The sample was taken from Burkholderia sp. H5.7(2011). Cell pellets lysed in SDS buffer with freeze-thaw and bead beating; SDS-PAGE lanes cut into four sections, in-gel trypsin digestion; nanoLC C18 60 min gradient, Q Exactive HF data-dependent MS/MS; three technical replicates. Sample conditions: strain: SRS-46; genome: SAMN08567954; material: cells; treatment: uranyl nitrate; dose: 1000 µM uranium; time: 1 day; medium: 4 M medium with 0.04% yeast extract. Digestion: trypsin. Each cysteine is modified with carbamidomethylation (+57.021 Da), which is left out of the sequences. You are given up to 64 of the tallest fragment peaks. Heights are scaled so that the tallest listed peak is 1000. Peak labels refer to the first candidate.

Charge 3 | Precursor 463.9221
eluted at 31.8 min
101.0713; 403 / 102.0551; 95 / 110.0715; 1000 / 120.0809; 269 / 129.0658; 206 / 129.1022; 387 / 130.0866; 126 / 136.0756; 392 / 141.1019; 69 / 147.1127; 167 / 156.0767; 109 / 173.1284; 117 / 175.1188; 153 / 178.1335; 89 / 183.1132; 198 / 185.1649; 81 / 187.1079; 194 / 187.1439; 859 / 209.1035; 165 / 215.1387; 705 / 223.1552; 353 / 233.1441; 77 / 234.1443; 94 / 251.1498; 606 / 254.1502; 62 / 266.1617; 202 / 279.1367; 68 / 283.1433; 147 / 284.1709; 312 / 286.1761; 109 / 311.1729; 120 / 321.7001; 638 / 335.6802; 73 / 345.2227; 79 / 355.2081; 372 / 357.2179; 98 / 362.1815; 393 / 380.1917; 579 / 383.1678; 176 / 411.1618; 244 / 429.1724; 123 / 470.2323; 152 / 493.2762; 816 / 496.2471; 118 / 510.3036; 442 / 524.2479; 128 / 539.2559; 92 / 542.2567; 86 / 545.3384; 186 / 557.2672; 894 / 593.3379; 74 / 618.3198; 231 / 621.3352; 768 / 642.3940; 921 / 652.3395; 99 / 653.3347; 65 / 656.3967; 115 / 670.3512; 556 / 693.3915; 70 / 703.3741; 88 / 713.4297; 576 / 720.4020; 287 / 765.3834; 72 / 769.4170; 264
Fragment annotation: y1 = 147.1127, y2 = 284.1709, y3 = 355.2081, y4 = 470.2323, y5 = 557.2672, y5++ = 279.1367, y6 = 670.3512, y6++ = 335.6802, y7 = 769.4170, b2 = 251.1498, b3 = 380.1917, b4 = 493.2762, b5 = 621.3352, b5++ = 311.1729, b6 = 720.4020, y1-H2O = 129.1022, y1-NH3 = 130.0866, y2-H2O = 266.1617, y5-H2O = 539.2559, y6-H2O = 652.3395, b3-H2O = 362.1815, b6-NH3 = 703.3741, a2 = 223.1552, a5 = 593.3379, int AH = 209.1035, int SDAH = 411.1618, imm(Q) = 101.0713, imm(E) = 102.0551, imm(H) = 110.0715
Candidates:
  HIEIQVLSDAHK (almost certain)
Theoretical neutral mass: 1388.7412 Da
Precursor error: +2.3 ppm
Share of listed intensity explained: 55%
Bonds covered: 10 of 11
Measured neutral mass: 1388.744 Da
Order taken from the database: H1-I2